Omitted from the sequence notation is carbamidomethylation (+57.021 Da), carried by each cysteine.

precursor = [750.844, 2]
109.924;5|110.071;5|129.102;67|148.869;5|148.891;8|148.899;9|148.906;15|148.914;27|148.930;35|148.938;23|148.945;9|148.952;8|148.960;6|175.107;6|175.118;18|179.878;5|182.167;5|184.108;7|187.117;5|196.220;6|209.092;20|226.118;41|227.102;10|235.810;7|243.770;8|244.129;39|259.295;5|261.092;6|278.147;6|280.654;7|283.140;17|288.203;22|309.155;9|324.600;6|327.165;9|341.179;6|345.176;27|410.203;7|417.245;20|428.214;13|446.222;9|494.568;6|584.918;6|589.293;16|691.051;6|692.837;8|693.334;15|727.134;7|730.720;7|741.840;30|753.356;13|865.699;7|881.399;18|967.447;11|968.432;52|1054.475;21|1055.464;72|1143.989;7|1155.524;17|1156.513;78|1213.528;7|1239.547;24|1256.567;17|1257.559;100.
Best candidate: DKTTSSQ(+0.98)YGDELR
Probability: 95%
Mods: deamidation on Q7; Molecular formula: C61H97N17O27; Theoretical neutral mass: 1499.6740 Da; Order not fixed by the main ion series: Q7-Y8, G9-D10
Fragment annotation: 175.118 (y1); 226.118 (b2-H2O); 227.102 (b2-NH3); 244.129 (b2); 288.203 (y2); 327.165 (b3-H2O); 345.176 (b3); 417.245 (y3); 428.214 (b4-H2O); 446.222 (b4); 589.293 (y5); 693.334 (y12(2+)); 741.840 (precursor-H2O(2+)); 881.399 (y7); 968.432 (y8); 1055.464 (y9); 1156.513 (y10); 1239.547 (y11-H2O); 1257.559 (y11)

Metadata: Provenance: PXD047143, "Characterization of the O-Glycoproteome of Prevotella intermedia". Source organism: Prevotella intermedia ATCC 25611 = DSM 20706. Sample details: strain: ATCC 25611. Digestion enzyme: trypsin. Instrument = Orbitrap Fusion Lumos.